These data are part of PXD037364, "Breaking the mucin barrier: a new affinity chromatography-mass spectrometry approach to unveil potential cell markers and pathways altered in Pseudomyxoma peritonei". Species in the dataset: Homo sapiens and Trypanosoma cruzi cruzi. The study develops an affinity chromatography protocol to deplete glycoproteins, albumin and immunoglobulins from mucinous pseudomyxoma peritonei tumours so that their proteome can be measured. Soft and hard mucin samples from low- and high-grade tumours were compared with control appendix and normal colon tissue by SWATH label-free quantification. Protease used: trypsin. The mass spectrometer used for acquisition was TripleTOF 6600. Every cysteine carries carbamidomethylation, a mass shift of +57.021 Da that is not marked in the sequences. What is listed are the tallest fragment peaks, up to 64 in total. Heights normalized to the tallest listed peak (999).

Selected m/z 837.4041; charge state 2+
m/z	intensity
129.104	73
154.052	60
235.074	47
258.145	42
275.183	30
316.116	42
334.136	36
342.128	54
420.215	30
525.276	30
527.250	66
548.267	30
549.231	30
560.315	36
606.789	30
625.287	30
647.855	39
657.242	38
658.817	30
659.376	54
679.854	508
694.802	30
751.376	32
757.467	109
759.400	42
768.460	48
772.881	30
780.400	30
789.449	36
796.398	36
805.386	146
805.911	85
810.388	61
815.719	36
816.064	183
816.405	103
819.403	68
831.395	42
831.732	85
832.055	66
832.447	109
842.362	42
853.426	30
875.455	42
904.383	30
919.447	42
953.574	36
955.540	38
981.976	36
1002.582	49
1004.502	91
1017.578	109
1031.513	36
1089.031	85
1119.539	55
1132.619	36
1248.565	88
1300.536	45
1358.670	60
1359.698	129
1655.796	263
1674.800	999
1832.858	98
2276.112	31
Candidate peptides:
#1 EADPEDGKPVM(ox)DKVK [0.90]
Mods: oxidation on M11 | Chemical formula: C70H116N18O27S | Monoisotopic mass: 1672.7978 Da | Share of listed intensity explained: 21% | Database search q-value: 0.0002 | From protein: Calpastatin (CAST, P20810) | Residues: 445-459 | Species: Homo sapiens | Observed mass: 1672.794 Da
Fragment annotation:
129.104	73	unassigned
154.052	60	unassigned
235.074	47	unassigned
258.145	42	unassigned
275.183	30	unassigned
316.116	42	b3+
334.136	36	unassigned
342.128	54	unassigned
420.215	30	unassigned
525.276	30	unassigned
527.250	66	unassigned
548.267	30	unassigned
549.231	30	unassigned
560.315	36	unassigned
606.789	30	unassigned
625.287	30	unassigned
647.855	39	y12-CH4SO++
657.242	38	b6+
658.817	30	unassigned
659.376	54	unassigned
679.854	508	y12++
694.802	30	unassigned
751.376	32	unassigned
757.467	109	unassigned
759.400	42	unassigned
768.460	48	y7-CH4SO+
772.881	30	y14++
780.400	30	unassigned
789.449	36	unassigned
796.398	36	unassigned
805.386	146	unassigned
805.911	85	unassigned
810.388	61	unassigned
815.719	36	unassigned
816.064	183	unassigned
816.405	103	unassigned
819.403	68	unassigned
831.395	42	unassigned
831.732	85	unassigned
832.055	66	unassigned
832.447	109	y7+
842.362	42	b8+
853.426	30	unassigned
875.455	42	unassigned
904.383	30	unassigned
919.447	42	unassigned
953.574	36	y9-CH4SO+
955.540	38	unassigned
981.976	36	unassigned
1002.582	49	unassigned
1004.502	91	unassigned
1017.578	109	y9+
1031.513	36	unassigned
1089.031	85	unassigned
1119.539	55	unassigned
1132.619	36	y10+
1248.565	88	unassigned
1300.536	45	b12+
1358.670	60	unassigned
1359.698	129	unassigned
1655.796	263	unassigned
1674.800	999	unassigned
1832.858	98	unassigned
2276.112	31	unassigned